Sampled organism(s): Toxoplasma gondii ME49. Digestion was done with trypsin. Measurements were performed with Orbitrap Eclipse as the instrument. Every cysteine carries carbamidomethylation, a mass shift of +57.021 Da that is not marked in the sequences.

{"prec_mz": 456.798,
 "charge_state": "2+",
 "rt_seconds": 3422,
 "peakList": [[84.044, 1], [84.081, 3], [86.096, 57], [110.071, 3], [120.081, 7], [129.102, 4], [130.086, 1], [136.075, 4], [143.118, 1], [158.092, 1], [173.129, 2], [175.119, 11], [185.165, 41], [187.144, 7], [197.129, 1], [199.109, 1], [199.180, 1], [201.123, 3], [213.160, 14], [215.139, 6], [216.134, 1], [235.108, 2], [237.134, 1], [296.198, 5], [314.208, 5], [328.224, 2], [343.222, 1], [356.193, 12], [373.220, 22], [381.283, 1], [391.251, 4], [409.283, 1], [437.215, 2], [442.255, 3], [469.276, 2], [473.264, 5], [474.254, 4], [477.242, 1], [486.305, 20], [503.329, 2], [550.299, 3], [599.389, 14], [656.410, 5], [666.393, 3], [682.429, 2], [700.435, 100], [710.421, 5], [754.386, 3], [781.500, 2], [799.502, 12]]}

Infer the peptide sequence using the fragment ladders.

The precursor at m/z 456.798, charge 2+, has a neutral mass of 911.581 Da.

y fragments, read from the C-terminus, starting with one water and one proton (19.018):
y1 175.119: +156.101 = R
y3 373.220: +198.101 = tentatively P + T, order unknown
y4 486.305: +113.085 = L/I
y5 599.389: +113.084 = L/I
y6 700.435: +101.046 = T
y7 799.502: +99.067 = V
Spacing between the final y ion and MH+: 113.09 = L/I

We read the b series from the N-terminus, starting from a proton (1.007):
b2 213.160: +212.153 = tentatively L/I + V, order unknown
b3 314.208: +101.048 = T

These singly charged ions give only part of the sequence: LVTLL[gap 198.101]R. Each L may be isoleucine.

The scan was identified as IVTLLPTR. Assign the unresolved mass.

Gap 198.101 -> PT (198.100)
Its calculated mass is 911.580 Da, and the precursor gives 911.581.

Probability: 0.99
Annotation:
y1+	175.12
y3+	373.22
y4+	486.31
y5+	599.39
y6+	700.44
y7+	799.50
b2+	213.16
b3+	314.21
y1-NH3+	158.09
y3-NH3+	356.19
y4-NH3+	469.28
y6-H2O+	682.43
y7-H2O+	781.50
y7-H2O++	391.25
b3-H2O+	296.20
b4-H2O+	409.28
a2+	185.17
VT-CO internal	173.13
TL-CO internal	187.14
TL-H2O internal	197.13
PT internal	199.11
VT internal	201.12
TL internal	215.14
TLL internal	328.22
imm. L/I	86.10